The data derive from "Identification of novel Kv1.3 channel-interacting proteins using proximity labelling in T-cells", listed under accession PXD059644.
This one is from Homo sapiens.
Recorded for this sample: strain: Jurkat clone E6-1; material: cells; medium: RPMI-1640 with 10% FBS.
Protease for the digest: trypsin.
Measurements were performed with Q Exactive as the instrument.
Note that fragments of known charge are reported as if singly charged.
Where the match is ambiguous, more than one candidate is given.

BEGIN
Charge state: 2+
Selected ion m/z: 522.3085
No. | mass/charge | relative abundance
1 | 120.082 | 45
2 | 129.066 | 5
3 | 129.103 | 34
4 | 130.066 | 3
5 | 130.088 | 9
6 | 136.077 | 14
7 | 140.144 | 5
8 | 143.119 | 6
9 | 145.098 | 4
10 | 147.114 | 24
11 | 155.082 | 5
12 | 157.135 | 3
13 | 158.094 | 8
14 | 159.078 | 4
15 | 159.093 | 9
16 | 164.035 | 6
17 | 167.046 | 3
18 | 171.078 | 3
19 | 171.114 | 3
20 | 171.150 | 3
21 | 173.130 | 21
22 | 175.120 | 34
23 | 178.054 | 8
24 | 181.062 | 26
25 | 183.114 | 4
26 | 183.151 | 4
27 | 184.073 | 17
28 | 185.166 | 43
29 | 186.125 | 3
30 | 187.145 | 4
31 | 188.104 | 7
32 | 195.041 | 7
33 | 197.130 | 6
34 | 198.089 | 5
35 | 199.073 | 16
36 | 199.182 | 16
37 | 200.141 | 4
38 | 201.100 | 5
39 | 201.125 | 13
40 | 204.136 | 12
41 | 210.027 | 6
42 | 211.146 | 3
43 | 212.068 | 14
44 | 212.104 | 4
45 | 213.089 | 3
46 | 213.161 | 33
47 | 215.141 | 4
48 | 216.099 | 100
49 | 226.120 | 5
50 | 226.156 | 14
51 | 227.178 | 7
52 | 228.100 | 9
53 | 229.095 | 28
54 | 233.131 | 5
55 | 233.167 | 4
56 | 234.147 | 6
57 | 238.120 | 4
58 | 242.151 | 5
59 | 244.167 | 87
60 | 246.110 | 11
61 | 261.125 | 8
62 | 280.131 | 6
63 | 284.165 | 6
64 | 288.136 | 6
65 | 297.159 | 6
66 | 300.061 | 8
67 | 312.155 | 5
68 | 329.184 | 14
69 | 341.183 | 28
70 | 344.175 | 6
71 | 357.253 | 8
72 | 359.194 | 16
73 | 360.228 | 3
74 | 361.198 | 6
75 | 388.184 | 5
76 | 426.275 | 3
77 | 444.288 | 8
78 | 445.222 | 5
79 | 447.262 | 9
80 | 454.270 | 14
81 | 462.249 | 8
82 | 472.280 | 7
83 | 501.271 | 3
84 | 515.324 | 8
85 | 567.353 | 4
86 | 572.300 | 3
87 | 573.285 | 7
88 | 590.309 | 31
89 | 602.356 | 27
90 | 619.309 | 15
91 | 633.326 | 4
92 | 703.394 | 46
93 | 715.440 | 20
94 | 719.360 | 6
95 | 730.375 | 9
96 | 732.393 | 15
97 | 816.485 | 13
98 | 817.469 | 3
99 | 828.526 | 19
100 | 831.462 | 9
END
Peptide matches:
- SQLLSGTLPK (prob. 0.90)
Formula: C46H82N12O15
Monoisotopic mass: 1042.6023 Da
Precursor neutral mass: 1042.602 Da
Order not shown by the fragments: S1-Q2, G6-T7
Ions assigned:
y1-18	129.103
y1-17	130.088
y1	147.114
a2	188.104
b2-18	198.089
b2-17	199.073
b2	216.099
y2-18	226.156
int. SGT-18	228.100
y2	244.167
int. SGT	246.110
b3-17	312.155
b3	329.184
y3	357.253
int. LSGT	359.194
y5	515.324
y6	602.356
y7	715.440
y8	828.526